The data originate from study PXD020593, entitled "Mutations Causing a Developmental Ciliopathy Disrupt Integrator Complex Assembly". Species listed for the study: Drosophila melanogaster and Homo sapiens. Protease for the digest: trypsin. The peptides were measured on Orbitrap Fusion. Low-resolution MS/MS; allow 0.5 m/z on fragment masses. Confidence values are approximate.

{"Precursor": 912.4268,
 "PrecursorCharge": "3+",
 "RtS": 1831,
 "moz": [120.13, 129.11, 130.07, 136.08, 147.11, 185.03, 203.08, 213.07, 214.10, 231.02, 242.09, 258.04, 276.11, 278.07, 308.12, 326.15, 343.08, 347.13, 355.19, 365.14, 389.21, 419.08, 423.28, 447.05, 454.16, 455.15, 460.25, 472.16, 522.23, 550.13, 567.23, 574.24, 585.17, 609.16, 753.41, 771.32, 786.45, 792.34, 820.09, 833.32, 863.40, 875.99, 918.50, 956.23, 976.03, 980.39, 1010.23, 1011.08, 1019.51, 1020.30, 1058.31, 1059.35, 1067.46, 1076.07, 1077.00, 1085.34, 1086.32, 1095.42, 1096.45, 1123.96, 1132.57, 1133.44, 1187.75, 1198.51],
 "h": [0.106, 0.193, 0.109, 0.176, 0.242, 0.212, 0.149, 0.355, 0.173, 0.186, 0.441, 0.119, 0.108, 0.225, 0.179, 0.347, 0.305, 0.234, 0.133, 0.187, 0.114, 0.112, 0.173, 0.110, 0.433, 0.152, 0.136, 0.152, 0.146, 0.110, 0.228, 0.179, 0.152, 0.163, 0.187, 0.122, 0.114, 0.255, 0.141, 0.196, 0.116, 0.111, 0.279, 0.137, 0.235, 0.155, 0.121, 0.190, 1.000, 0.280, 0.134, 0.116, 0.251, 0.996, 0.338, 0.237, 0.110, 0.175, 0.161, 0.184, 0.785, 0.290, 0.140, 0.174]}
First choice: ETLQLLSDNTDHC[Carbamidomethyl]IDFMQNALEK (confident, 99%)
PTMs: carbamidomethylation on C13 | Elemental formula: C115H183N31O42S2 | Calculated mass: 2734.2578 Da | Backbone bonds with an ion: 15 of 22 | Protein match: Bonus, isoform C (bon, A0A0B4KGE5) | Protein positions: 364-386 | Species: Drosophila melanogaster | Measured neutral mass: 2734.259 Da
Peak identities: 147.11 = y1; 276.11 = y2; 389.21 = y3; 460.25 = y4; 574.24 = y5; 833.32 = y7; 980.39 = y8; 1095.42 = y9; 753.41 = y12++; 918.50 = y15++; 976.03 = y16++; 1019.51 = y17++; 1076.07 = y18++; 1132.57 = y19++; 231.02 = b2; 472.16 = b4; 585.17 = b5; 129.11 = y1-H2O; 213.07 = b2-H2O; 326.15 = b3-H2O; 454.16 = b4-H2O; 567.23 = b5-H2O; 203.08 = a2; 120.13 = immonium F; 455.15 = b4-H2O isotope